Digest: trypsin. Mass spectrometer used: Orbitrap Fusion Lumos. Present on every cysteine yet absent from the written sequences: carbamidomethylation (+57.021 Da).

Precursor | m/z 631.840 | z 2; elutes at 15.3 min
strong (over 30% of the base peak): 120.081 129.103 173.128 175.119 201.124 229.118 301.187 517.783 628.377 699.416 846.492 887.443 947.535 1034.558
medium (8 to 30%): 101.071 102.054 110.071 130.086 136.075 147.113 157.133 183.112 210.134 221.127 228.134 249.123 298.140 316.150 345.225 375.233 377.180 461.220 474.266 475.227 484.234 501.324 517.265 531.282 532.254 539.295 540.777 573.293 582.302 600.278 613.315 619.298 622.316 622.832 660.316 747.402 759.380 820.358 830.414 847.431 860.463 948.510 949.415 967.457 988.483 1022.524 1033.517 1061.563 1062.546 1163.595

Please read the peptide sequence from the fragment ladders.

Neutral precursor mass: 1261.665 Da, from m/z 631.840 at charge 2+.

y series from the C-terminal end, starting value H2O + H+ (19.018):
y1 175.119: +156.101 = R
y ion 628.377: +453.258 = residues left unassigned
y ion 699.416: +71.039 = A
y ion 846.492: +147.076 = F
y ion 947.535: +101.043 = T
y ion 1034.558: +87.023 = S
y ion 1163.595: +129.037 = E
What is left from the last y ion to MH+: 99.08 = V

b series, N-terminal end first, starting from the mass of a proton (1.007):
b2 229.118: +228.111 = a gap (could be D + L/I, or E + V, or M + P, in either order)
b3 316.150: +87.032 = S

Combined: VESTFA[gap 453.258]R. These steps give only the mass of each gap.

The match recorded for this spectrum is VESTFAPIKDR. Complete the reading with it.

- PIKD: calculated 453.259, observed 453.258
The whole peptide comes to 1261.667 Da, against 1261.665 measured.

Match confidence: 99%
What each peak is:
175.119,y1
628.377,y5
699.416,y6
846.492,y7
947.535,y8
474.266,y8(2+)
1034.558,y9
517.783,y9(2+)
1163.595,y10
582.302,y10(2+)
229.118,b2
316.150,b3
573.293,y10-H2O(2+)
298.140,b3-H2O
201.124,a2
622.832,parent-H2O(2+)
221.127,internal-TF-CO
249.123,internal-TF
102.054,immonium E
120.081,immonium F